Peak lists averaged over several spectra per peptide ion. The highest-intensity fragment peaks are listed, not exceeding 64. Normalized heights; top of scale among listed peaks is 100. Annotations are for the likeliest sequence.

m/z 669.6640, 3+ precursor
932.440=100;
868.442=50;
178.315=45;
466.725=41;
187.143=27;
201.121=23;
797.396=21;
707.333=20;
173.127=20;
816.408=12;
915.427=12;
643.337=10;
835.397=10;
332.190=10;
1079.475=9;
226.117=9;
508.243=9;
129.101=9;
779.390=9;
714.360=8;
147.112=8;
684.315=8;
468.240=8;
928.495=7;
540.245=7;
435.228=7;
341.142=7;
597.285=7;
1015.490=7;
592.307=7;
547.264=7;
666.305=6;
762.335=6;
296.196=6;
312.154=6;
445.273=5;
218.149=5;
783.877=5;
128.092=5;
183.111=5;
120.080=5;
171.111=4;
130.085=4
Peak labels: 147.112 y1, 218.149 y2, 332.190 y3, 445.273 y4, 592.307 y5, 707.333 y6, 835.397 y7, 932.440 y8, 466.725 y8++, 1079.475 y9, 540.245 y9++, 201.121 b2, 714.360 b7, 928.495 b9, 129.101 y1-H2O, 130.085 y1-NH3, 643.337 y6-CH4SO, 868.442 y8-CH4SO, 1015.490 y9-CH4SO, 508.243 y9-CH4SO++, 183.111 b2-H2O, 296.196 b3-H2O, 468.240 b5-H2O, 797.396 b8-H2O, 173.127 a2, 171.111 int. LG, 226.117 int. PQ, 341.142 int. PQD
Rank 1: LSLGDLDTLM[Oxidation]PQDM[Oxidation]INAK
Confidence: confident
Calculated mass: 2005.9700 Da
Intensity explained: 72%
Cleavages seen: 11 of 17
Protein match: DNA-directed RNA polymerase subunit beta (rpoB, P0A8V2)
Location: 479-496
Protein's organism: Escherichia coli
Residues the ladder does not order: L1-S2, L3-D7, T8-L9

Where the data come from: The sample was prepared from Escherichia coli. These are HCD spectra.